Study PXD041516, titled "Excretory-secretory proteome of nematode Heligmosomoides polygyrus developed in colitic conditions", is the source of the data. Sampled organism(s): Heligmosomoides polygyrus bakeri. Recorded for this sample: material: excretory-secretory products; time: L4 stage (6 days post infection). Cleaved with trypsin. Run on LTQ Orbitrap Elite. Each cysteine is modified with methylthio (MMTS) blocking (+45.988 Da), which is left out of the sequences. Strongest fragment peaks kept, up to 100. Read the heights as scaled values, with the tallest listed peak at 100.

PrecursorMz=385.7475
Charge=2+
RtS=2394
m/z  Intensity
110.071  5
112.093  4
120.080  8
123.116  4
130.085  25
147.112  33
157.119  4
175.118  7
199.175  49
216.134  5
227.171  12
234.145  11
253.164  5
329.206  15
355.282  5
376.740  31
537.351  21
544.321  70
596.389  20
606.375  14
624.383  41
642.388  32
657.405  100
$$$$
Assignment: LLRPGSK
Probability correct: 95%
Lower-ranked matches: n/a
Modifications: none
Precursor error: -0.7 ppm
Explained intensity: 75%
Backbone bonds with an ion: 4 of 6
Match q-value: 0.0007
Source protein: Inhibitor_I29 domain-containing protein (HPBE_LOCUS856, A0A183F3W3)
Location: 56-62
Taxon: Heligmosomoides polygyrus
Measured neutral mass: 769.480 Da
Cleavage: one end was not made by the enzyme
Assigned peaks: 130.085 -> y_1-NH3; 147.112 -> y_1; 216.134 -> y_2-H2O; 234.145 -> y_2; 329.206 -> y_6^2; 355.282 -> a_3; 376.740 -> precursor-H2O^2; 537.351 -> b_5; 544.321 -> y_5; 596.389 -> a_6; 606.375 -> b_6-H2O; 624.383 -> b_6; 657.405 -> y_6